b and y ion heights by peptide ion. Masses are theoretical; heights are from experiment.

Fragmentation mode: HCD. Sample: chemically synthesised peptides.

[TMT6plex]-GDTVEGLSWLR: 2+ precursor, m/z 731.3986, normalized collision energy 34
[402.219, 100] b2
[175.119, 99] y1
[1060.579, 61] y9
[988.515, 56] b8
[788.399, 42] b6
[602.335, 34] b4
[901.483, 34] b7
[1287.678, 24] b10
[503.266, 22] b3
[860.462, 16] y7
[1174.594, 15] b9
[1175.605, 15] y10
[959.531, 13] y8
[287.192, 12] b1
[288.203, 10] y2
[474.282, 8] y3
[561.314, 8] y4
[674.398, 5] y5

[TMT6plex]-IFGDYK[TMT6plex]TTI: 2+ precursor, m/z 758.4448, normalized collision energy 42
[662.371, 100] b4
[343.254, 90] b1
[854.518, 35] y5
[490.323, 24] b2
[1026.567, 21] y7
[1173.635, 18] y8
[691.455, 17] y4
[825.434, 17] b5
[547.344, 12] b3
[591.850, 12] b6^2
[642.374, 4] b7^2
[969.545, 4] y6
[132.102, 2] y1

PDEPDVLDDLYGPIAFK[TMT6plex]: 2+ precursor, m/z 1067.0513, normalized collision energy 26
[861.540, 100] y6
[1024.603, 63] y7
[804.518, 40] y5
[896.490, 36] y14^2
[653.278, 31] b6
[376.276, 29] y1
[594.381, 25] y3
[523.344, 24] y2
[1367.741, 23] y10
[766.362, 20] b7
[996.416, 20] b9
[342.130, 19] b3
[1137.687, 19] y8
[554.209, 18] b5
[1252.714, 18] y9
[1480.825, 17] y11
[881.389, 15] b8
[1109.500, 11] b10
[1272.563, 10] b11
[213.087, 8] b2
[1329.584, 6] b12
[961.011, 4] y15^2
[1694.920, 3] y13

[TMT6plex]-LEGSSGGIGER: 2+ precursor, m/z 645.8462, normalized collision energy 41
[175.119, 100] y1
[817.425, 77] b7
[819.396, 45] y9
[948.438, 33] y10
[343.254, 30] b1
[472.297, 26] b2
[760.404, 15] b6
[616.350, 14] b4
[529.318, 11] b3
[930.509, 11] b8
[987.531, 11] b9
[703.382, 10] b5
[588.310, 9] y6
[361.183, 8] y3
[675.342, 8] y7
[531.289, 6] y5
[762.374, 6] y8
[304.162, 4] y2

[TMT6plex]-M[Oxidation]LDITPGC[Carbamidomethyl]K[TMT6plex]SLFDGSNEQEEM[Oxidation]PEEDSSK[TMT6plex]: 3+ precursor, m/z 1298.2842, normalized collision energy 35
[1020.505, 100] y7
[550.340, 87] y3
[605.317, 32] b3
[977.015, 30] b13^2
[665.367, 25] y4
[376.276, 22] y1
[819.448, 21] b5
[794.409, 20] y5
[463.308, 17] y2
[718.401, 14] b4
[377.206, 13] b1
[1167.540, 8] y8
[1234.614, 8] b18^2
[1363.656, 8] b20^2
[789.425, 6] b10^2
[923.452, 6] y6
[973.523, 6] b7
[490.290, 5] b2
[845.967, 5] b11^2
[1170.584, 5] b17^2
[1296.583, 5] y9
[510.756, 4] y7^2
[919.501, 4] b12^2
[1106.063, 4] b16^2
[745.909, 3] b9^2
[1133.553, 3] b8
[1425.625, 3] y10
[1537.702, 3] y23^2
[1940.823, 3] y15
[1005.526, 2] b14^2
[1049.042, 2] b15^2
[584.274, 1] y8^2

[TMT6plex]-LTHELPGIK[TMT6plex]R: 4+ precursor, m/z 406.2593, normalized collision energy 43
[444.302, 100] b2
[343.254, 79] b1
[400.271, 71] y5^2
[175.119, 40] y1
[581.361, 26] b3
[291.184, 17] b3^2
[355.705, 13] b4^2
[456.813, 11] y6^2
[521.335, 10] y7^2
[351.745, 9] y4^2
[710.403, 8] b4
[799.535, 8] y5
[702.482, 4] y4
[412.247, 2] b5^2

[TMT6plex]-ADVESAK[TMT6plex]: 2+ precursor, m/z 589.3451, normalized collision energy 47
[416.234, 100] b2
[644.345, 29] b4
[376.276, 28] y1
[534.345, 24] y3
[447.313, 19] y2
[301.207, 17] b1
[515.303, 16] b3
[663.387, 15] y4
[762.456, 13] y5
[731.377, 11] b5
[877.483, 7] y6
[802.414, 6] b6

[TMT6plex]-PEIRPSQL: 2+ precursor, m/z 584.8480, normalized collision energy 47
[456.266, 100] b2
[569.350, 28] b3
[600.346, 25] y5
[713.430, 23] y6
[444.245, 17] y4
[132.102, 9] y1
[363.229, 8] b4^2
[260.160, 6] y2
[347.193, 5] y3
[455.271, 5] b6^2
[519.301, 3] b7^2
[842.473, 3] y7
[411.755, 2] b5^2

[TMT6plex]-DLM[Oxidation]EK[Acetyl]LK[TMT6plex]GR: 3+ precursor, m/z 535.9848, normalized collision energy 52
[345.197, 100] b1
[458.281, 38] b2
[175.119, 30] y1
[232.140, 16] y2
[436.798, 11] y5^2
[501.319, 5] y6^2
[351.745, 4] y4^2
[589.398, 3] y3
[295.203, 2] y3^2
[605.317, 2] b3
[702.482, 2] y4
[1001.630, 2] y6
[872.588, 1] y5

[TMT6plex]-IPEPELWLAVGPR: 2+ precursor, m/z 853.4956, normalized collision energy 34
[343.254, 100] b1
[1363.737, 71] y12
[1137.641, 18] y10
[569.350, 11] b3
[911.546, 5] y8
[908.529, 4] b6
[329.193, 3] y3
[499.299, 3] y5
[798.462, 3] y7
[428.262, 2] y4
[612.383, 2] y6
[682.372, 2] y12^2
[795.445, 2] b5
[1094.608, 2] b7
[1266.684, 2] y11
[1278.729, 2] b9
[272.172, 1] y2
[440.307, 1] b2
[1207.692, 1] b8
[1377.798, 1] b10